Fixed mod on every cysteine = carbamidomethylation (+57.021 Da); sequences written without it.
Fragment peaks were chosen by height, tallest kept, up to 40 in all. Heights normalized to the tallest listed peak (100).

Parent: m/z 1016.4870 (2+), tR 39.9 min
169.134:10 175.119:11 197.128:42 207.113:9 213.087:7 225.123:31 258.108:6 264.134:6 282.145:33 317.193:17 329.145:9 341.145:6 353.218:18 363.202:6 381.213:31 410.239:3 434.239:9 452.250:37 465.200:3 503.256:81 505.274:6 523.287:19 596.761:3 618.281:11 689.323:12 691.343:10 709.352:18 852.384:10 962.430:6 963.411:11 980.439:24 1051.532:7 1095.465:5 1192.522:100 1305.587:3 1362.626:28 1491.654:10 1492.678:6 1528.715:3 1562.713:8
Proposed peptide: (ac)-SLGVAAEGLPDQYADGEAAR
ID confidence: very high, 99%
Molecular formula: C86H134N24O33
Monoisotopic mass: 2030.9545 Da
Explained intensity: 80%
Backbone bonds with an ion: 13 of 19
Source protein: Glycine N-methyltransferase (GNMT, Q14749)
Residues the ladder does not order: S1-A5, G16-E17
Annotated peaks:
169.134 10 ?
175.119 11 y1
197.128 42 ?
207.113 9 ?
213.087 7 internal PD
225.123 31 b2-H2O
258.108 6 internal AEG
264.134 6 ?
282.145 33 b3-H2O
317.193 17 y3
329.145 9 internal AAEG
341.145 6 internal PDQ
353.218 18 ?
363.202 6 ?
381.213 31 b4-H2O
410.239 3 ?
434.239 9 ?
452.250 37 b5-H2O
465.200 3 ?
503.256 81 y5
505.274 6 ?
523.287 19 b6-H2O
596.761 3 y11^2
618.281 11 y6
689.323 12 y7
691.343 10 ?
709.352 18 b8-H2O
852.384 10 y8
962.430 6 y9-H2O
963.411 11 y9-NH3
980.439 24 y9
1051.532 7 ?
1095.465 5 y10
1192.522 100 y11
1305.587 3 y12
1362.626 28 y13
1491.654 10 y14
1492.678 6 ?
1528.715 3 ?
1562.713 8 y15

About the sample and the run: The sample derives from Homo sapiens. The enzyme used for digestion was trypsin. Fragmentation | HCD.